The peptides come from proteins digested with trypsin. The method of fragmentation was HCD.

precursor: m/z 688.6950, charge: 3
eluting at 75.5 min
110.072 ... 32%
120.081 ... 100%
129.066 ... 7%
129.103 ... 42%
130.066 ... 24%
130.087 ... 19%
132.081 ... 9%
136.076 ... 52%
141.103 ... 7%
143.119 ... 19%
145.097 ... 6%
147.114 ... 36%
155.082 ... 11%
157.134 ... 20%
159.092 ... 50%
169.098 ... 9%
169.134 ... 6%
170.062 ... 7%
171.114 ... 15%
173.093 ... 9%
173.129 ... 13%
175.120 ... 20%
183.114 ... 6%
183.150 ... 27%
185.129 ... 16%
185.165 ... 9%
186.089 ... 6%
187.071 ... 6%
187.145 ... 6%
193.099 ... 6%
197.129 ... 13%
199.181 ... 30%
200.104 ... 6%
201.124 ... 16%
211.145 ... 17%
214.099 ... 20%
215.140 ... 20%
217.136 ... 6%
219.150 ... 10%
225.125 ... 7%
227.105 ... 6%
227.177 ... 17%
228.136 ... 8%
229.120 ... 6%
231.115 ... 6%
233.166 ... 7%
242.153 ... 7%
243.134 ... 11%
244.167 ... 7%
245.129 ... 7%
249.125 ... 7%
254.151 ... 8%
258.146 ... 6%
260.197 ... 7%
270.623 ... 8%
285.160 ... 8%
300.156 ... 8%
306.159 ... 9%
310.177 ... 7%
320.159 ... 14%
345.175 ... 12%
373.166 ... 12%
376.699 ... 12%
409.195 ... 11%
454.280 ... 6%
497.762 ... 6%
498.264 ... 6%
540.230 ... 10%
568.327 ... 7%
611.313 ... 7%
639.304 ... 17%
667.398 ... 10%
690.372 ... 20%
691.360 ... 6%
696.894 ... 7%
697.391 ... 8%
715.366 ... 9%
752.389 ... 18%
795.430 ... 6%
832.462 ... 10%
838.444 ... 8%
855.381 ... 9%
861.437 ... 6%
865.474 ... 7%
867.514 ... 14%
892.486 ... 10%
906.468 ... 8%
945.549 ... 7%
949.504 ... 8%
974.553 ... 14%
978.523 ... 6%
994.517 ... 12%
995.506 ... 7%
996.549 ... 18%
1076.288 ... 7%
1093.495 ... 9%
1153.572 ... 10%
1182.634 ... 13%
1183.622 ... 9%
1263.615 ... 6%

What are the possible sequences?
WWLGEPLWETVVNHGLK, secure, 99%

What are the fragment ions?
159.092 -> W immonium | 129.103 -> y(1)-18 | 147.114 -> y(1) | 110.072 -> H immonium | 130.087 -> y(1)-17 | 752.389 -> y(13)-18^2 | 996.549 -> y(9) | 867.514 -> y(8) | 1182.634 -> y(10) | 345.175 -> a(2) | 373.166 -> b(2) | 667.398 -> y(6) | 300.156 -> internal LGE | 697.391 -> y(12)^2 M+1 | 568.327 -> y(5) | 260.197 -> y(2) | 696.894 -> y(12)^2 | 978.523 -> y(9)-18 | 454.280 -> y(4)

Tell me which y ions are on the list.
y1, y2, y4, y5, y6, y8, y9, y10 and y12.

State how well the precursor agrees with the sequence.
The theoretical m/z is 688.6949, which gives an error of +0.1 ppm.

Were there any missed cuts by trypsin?
No missed cleavages.

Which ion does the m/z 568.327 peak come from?
It is y(5) at m/z 568.327: the last 5 residues (NHGLK), charge 1+.